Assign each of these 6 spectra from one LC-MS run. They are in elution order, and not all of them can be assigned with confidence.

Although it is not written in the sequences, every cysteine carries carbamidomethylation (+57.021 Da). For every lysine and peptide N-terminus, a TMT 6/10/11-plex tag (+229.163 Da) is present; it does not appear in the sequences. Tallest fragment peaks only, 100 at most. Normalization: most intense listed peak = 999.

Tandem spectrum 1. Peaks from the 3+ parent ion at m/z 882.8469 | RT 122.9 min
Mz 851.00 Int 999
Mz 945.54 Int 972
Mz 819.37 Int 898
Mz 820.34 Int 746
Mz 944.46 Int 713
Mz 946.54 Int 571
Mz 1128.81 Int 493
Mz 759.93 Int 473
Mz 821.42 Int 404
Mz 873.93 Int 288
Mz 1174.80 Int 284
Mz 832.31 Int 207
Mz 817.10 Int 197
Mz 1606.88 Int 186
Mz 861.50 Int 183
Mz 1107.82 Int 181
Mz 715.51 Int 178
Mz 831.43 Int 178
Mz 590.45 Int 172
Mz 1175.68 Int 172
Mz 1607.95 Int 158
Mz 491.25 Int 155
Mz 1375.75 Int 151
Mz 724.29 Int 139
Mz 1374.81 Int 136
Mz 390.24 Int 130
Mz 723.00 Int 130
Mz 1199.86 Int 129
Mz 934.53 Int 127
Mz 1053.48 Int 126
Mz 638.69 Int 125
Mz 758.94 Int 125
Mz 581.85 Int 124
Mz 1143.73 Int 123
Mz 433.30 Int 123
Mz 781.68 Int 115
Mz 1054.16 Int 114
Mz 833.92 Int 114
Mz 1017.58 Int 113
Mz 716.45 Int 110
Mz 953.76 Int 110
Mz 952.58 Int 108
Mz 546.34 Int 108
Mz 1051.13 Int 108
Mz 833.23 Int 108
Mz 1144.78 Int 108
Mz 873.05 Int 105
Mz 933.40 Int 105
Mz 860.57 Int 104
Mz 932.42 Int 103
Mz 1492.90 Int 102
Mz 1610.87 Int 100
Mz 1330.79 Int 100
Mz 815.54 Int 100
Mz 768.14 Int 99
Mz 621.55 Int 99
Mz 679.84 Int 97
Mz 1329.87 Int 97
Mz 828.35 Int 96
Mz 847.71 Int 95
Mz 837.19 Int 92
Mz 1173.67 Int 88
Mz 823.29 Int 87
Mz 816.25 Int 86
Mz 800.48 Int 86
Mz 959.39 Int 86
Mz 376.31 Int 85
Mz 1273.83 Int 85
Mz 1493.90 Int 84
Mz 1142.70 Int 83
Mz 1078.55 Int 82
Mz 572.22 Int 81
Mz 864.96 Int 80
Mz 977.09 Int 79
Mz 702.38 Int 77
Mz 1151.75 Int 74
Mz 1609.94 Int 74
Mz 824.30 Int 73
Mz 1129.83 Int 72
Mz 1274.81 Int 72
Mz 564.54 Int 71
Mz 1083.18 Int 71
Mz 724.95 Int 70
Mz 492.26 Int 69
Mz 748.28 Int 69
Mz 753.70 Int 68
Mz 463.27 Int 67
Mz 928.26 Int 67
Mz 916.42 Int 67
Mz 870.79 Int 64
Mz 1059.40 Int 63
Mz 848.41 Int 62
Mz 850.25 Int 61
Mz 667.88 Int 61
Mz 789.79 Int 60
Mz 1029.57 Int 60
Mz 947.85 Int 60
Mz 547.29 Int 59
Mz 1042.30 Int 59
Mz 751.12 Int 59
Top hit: AALNN(deam)THPLLTAAPSEVGLLGK
Conf.: 50%
Alternative assignments: AALN(deam)NTHPLLTAAPSEVGLLGK (confidence 40%)
Marked peaks for the leading candidate: y1+ at 376.31 | y2+ at 433.30 | y3+ at 546.34 | b9++ at 581.85 | b12-H2O++ or y19-H2O+++ at 715.51 | b12++ at 724.29 | b13-H2O++ at 751.12 | b13++ at 759.93 | y6+ or b6+ at 815.54 | y15++ at 848.41 | b7-H2O+ at 934.53 | y7+ at 944.46 | b7+ at 952.58 | b19-H2O++ at 1042.30 | b19++ at 1051.13 | b20++ at 1107.82 | y9+ at 1128.81 | y9+ isotope at 1129.83 | y21++ at 1173.67 | y10+ at 1199.86

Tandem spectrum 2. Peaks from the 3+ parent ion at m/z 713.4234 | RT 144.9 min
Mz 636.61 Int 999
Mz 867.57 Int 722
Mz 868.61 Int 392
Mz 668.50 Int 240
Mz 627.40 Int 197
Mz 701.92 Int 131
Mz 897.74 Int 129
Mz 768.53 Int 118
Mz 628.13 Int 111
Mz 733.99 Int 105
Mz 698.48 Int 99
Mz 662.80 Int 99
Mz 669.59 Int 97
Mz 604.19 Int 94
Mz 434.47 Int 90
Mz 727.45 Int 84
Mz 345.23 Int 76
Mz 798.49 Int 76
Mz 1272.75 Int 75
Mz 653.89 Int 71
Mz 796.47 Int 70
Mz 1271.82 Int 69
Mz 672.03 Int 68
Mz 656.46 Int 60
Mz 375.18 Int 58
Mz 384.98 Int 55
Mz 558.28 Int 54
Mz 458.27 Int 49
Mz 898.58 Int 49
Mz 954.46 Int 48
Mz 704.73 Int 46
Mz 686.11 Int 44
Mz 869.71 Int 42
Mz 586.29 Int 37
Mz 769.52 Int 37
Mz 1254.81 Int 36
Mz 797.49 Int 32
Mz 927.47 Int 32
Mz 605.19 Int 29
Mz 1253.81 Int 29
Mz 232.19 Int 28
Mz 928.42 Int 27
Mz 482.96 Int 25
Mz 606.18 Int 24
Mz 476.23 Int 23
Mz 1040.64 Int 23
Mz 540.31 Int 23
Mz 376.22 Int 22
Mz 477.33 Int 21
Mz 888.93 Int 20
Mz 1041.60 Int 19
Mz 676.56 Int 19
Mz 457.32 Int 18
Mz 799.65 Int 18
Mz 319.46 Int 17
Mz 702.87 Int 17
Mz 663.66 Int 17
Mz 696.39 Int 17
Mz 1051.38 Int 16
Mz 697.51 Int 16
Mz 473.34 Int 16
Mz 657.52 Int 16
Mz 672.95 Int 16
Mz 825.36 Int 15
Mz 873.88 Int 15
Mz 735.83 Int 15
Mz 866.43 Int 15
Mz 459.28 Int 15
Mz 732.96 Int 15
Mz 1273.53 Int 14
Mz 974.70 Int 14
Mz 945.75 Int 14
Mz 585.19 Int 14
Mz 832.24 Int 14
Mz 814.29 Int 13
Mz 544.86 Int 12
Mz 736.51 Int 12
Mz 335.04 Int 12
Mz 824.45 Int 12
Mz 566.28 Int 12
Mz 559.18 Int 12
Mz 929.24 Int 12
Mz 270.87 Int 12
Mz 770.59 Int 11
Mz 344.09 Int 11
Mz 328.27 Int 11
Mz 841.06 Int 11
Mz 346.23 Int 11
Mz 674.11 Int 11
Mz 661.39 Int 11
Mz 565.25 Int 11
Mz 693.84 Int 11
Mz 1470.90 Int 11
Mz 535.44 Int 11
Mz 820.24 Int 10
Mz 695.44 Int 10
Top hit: NITPLVPSW(kyn)TQPIIIGR
Conf.: 90%
Alternative assignments: nothing close
Order not shown by the fragments: N1-T3, P4-L5, P7-T10, P12-I13, G16-R17
Marked peaks: y2+ at 232.19 | y3+ at 345.23 | b6++ at 434.47 | y4+ at 458.27 | y4+ isotope at 459.28 | b3-H2O+ at 540.31 | b3+ at 558.28 | b3+ isotope at 559.18 | a4+ or y11-H2O++ at 627.40 | y11-NH3++ at 628.13 | y11++ at 636.61 | b10-H2O++ at 662.80 | y6+ at 668.50 | y6+ isotope at 669.59 | b10++ at 672.03 | y12++ at 686.11 | b5+ at 768.53 | b5+ isotope at 769.52 | y7+ at 796.47 | y7+ isotope at 797.49 | b6+ at 867.57 | b6+ isotope at 868.61 | b14++ or y8+ at 897.74 | y11-H2O+ at 1253.81 | y11-NH3+ at 1254.81 | y11+ at 1271.82 | b11+ at 1470.90

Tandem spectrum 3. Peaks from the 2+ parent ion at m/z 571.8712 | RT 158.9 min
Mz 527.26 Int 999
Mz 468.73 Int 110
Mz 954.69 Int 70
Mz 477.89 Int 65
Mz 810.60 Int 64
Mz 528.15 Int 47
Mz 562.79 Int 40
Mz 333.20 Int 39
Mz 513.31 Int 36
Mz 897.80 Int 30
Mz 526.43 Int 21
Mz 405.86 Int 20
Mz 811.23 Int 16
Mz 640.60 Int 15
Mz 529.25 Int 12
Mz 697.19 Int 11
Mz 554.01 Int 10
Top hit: LALLGISGVA
Conf.: 99%
Alternative assignments: nothing close
Order not shown by the fragments: L1-L3, L4-I6, V9-A10
Marked peaks: y4+ at 333.20 | b3+ at 527.26 | b3+ isotope at 528.15 | p-H2O++ at 562.79 | b6+ at 810.60 | b7+ at 897.80 | b8+ at 954.69

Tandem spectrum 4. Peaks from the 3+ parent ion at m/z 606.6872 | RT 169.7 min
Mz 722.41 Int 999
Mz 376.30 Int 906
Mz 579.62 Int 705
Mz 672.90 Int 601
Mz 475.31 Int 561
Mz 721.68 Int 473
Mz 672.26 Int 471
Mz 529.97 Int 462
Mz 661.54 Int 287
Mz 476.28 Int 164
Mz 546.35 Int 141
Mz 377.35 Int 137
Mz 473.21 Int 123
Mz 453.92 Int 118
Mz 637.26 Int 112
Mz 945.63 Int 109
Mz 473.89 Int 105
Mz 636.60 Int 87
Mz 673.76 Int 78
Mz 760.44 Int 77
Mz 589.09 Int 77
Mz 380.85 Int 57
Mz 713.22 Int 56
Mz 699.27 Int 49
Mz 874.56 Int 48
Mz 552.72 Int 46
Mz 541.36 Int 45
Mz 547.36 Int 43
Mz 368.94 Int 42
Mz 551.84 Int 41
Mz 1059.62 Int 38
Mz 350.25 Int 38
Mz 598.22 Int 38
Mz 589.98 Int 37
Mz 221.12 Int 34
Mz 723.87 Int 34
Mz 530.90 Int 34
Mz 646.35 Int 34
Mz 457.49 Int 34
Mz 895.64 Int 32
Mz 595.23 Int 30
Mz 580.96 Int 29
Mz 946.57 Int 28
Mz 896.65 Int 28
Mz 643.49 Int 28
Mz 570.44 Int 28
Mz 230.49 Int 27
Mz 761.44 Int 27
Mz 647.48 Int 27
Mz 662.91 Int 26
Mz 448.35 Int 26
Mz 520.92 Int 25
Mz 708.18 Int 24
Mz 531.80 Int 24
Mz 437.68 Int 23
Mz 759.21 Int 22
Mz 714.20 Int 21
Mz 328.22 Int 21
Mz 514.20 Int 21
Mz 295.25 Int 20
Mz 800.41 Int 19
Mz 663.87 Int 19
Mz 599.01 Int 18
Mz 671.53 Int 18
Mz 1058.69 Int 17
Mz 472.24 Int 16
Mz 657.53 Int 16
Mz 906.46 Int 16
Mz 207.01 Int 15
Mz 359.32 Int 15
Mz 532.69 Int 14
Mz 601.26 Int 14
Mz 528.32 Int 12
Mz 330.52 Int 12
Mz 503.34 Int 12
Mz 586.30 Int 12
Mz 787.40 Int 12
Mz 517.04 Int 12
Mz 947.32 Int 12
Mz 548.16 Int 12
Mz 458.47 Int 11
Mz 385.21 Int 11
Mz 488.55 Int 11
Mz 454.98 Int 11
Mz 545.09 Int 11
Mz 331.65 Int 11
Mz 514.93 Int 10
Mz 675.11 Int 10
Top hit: DMGIIN(deam)ALVDAVK
Conf.: 90%
Alternative assignments: nothing close
Order not shown by the fragments: D1-I4
Marked peaks: y1+ at 376.30 | y1+ isotope at 377.35 | a2+ at 448.35 | b7++ or y7++ at 473.21 | y2+ at 475.31 | b8++ at 529.97 | y3+ at 546.35 | y3+ isotope at 547.36 | b9++ at 579.62 | b10++ at 637.26 | b4+ at 646.35 | y4+ at 661.54 | y11++ or b11++ at 672.26 | b12++ at 721.68 | y5+ at 760.44 | y5+ isotope at 761.44 | b6+ at 874.56 | b7+ at 945.63 | b7+ isotope at 946.57 | y8+ at 1059.62

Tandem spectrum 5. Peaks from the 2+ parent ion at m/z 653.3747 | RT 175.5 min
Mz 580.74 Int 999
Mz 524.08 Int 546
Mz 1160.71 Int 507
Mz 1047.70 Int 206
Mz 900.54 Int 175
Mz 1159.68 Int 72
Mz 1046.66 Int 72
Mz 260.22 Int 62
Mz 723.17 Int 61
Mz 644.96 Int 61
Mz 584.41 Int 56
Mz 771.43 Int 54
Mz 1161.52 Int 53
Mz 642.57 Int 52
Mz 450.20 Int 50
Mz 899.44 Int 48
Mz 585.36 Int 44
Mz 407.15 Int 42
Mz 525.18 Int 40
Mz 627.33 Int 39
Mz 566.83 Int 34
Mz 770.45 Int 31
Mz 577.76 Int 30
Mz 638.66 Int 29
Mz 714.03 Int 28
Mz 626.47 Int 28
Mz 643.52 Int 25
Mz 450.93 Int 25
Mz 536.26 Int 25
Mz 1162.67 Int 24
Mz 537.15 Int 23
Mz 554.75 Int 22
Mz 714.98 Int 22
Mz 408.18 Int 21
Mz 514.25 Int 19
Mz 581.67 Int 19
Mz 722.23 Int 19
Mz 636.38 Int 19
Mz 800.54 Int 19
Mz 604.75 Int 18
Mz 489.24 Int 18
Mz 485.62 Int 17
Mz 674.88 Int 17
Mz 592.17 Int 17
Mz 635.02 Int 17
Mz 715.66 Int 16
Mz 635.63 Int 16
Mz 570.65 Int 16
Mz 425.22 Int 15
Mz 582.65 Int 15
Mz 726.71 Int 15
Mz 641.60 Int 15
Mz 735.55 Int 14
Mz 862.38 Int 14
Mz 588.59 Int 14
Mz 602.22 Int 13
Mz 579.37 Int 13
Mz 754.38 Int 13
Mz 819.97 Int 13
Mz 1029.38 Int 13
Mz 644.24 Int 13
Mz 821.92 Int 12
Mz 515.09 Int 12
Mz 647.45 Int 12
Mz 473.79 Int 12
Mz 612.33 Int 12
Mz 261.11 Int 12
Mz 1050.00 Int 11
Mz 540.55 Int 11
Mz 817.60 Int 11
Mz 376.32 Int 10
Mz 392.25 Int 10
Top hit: LAAVWEFIQ
Conf.: 85%
Alternative assignments: nothing close
Order not shown by the fragments: L1-V4
Marked peaks: y2+ at 260.22 | y3+ at 407.15 | y4+ at 536.26 | b4+ at 584.41 | b5+ at 770.45 | b6+ at 899.44 | b7+ at 1046.66 | b8+ at 1159.68

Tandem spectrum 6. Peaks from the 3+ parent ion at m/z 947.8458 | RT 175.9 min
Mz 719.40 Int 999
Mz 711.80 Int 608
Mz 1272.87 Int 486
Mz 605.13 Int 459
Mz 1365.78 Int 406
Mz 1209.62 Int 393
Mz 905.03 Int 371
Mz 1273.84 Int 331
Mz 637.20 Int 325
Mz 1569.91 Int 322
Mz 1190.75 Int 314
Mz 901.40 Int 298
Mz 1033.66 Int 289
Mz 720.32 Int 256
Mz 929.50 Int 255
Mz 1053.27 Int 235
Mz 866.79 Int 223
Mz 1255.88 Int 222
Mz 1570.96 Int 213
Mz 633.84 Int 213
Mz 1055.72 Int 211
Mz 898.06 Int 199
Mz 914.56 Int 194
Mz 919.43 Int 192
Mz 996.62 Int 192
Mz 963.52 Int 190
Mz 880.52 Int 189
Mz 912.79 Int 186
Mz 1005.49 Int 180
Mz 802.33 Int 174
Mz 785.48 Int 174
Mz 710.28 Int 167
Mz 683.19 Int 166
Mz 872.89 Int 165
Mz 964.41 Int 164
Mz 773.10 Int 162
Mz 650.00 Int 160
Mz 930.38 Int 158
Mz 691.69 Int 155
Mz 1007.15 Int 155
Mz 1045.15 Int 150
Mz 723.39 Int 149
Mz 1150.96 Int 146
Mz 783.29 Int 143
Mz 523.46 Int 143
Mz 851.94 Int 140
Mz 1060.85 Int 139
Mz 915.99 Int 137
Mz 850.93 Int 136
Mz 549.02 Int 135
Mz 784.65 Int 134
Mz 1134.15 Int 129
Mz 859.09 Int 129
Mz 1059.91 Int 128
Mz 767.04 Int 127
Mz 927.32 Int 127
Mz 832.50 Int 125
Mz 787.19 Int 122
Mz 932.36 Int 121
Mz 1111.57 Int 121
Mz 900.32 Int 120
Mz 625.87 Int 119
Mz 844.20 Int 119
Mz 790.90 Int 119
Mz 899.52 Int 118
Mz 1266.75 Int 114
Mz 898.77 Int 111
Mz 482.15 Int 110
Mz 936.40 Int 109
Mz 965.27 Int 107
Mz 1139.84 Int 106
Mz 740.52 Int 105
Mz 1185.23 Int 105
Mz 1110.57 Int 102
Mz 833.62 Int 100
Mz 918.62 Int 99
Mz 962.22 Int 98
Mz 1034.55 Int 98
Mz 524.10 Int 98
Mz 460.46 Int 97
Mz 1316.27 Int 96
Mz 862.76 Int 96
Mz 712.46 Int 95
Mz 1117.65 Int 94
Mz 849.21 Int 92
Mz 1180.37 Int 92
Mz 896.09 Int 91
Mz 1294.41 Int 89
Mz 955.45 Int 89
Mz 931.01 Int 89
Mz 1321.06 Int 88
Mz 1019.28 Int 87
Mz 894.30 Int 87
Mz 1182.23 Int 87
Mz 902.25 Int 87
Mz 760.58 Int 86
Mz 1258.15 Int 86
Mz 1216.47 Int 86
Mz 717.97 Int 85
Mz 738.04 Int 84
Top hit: DQ(deam)GFDAVFVGVGFPAANSIPVFK
Conf.: 85%
Alternative assignments: nothing close
Order not shown by the fragments: D1-V7, P14-A16, P20-V21, F22-K23
Marked peaks: y2+ at 523.46 | y10++ at 637.20 | b12++ at 711.80 | y4+ at 719.40 | y4+ isotope at 720.32 | b13++ at 785.48 | y5+ at 832.50 | y15++ at 866.79 | b16++ at 905.03 | y6+ at 919.43 | b17++ at 962.22 | b7+ at 963.52 | b18++ at 1005.49 | y7+ at 1033.66 | y7+ isotope at 1034.55 | b8+ or b20++ at 1110.57 | b9+ at 1209.62 | b10+ at 1266.75 | y10+ at 1272.87 | y10+ isotope at 1273.84 | b11+ at 1365.78 | b13+ at 1569.91 | b13+ isotope at 1570.96

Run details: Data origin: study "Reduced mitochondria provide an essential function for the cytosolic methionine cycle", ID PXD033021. The sample was sourced from Paratrimastix pyriformis. Sample conditions: material: cells; tmt channels: differential centrifugation subcellular fractions (LOPIT). The peptides result from digestion with trypsin. The spectra come from Orbitrap Fusion, and fragmentation was by CID. Fragment m/z values are accurate only to about 0.5.